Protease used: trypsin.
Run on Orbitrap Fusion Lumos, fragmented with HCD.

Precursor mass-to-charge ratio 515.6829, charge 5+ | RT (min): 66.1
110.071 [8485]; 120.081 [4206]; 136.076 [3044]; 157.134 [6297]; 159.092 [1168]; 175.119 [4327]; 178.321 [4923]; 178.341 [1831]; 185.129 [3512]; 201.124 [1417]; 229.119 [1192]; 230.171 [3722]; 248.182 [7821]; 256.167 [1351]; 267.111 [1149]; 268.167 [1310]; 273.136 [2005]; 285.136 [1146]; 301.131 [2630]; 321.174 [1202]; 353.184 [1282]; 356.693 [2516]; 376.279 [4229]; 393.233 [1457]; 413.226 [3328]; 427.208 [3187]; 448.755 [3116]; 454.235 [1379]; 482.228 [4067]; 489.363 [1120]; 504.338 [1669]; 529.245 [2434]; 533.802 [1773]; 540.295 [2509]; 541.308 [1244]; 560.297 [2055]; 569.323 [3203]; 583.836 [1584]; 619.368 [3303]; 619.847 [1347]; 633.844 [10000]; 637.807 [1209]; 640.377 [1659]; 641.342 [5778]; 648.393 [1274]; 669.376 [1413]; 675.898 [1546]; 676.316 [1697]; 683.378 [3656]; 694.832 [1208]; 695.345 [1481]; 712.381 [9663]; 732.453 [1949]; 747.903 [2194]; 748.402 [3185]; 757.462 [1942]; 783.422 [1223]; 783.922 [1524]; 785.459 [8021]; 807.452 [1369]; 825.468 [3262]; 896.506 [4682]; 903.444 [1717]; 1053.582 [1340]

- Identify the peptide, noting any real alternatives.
  [TMT6plex]-LSFAHPPSAEVEAIALATLHDR
Estimated probability: 0.99
Other candidates: none close

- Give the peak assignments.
  175.119 = y1; 427.208 = y3; 540.295 = y4; 641.342 = y5; 321.174 = y5++; 712.381 = y6; 356.693 = y6++; 825.468 = y7; 896.506 = y8; 448.755 = y8++; 648.393 = b4; 785.459 = b5; 393.233 = b5++; 533.802 = b8++; 569.323 = b9++; 633.844 = b10++; 683.378 = b11++; 747.903 = b12++; 783.422 = b13++; 695.345 = y6-NH3; 807.452 = y7-H2O; 757.462 = a5; 157.134 = internal AI-CO; 185.129 = internal AI; 201.124 = internal EV-CO; 229.119 = internal EV; 256.167 = internal AIA; 353.184 = internal PPSA; 482.228 = internal PPSAE; 110.071 = imm. H; 120.081 = imm. F; 230.171 = cleaved tag; 748.402 = b12++ M+1; 783.922 = b13++ M+1

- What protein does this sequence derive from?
  Phosphoribosylformylglycinamidine synthase (PFAS, O15067), residues 127 to 148.

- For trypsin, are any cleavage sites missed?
  Zero missed sites.

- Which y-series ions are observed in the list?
  y1, y3, y4, y5, y6, y7 and y8.

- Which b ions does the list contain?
  b4, b5, b8, b9, b10, b11, b12 and b13.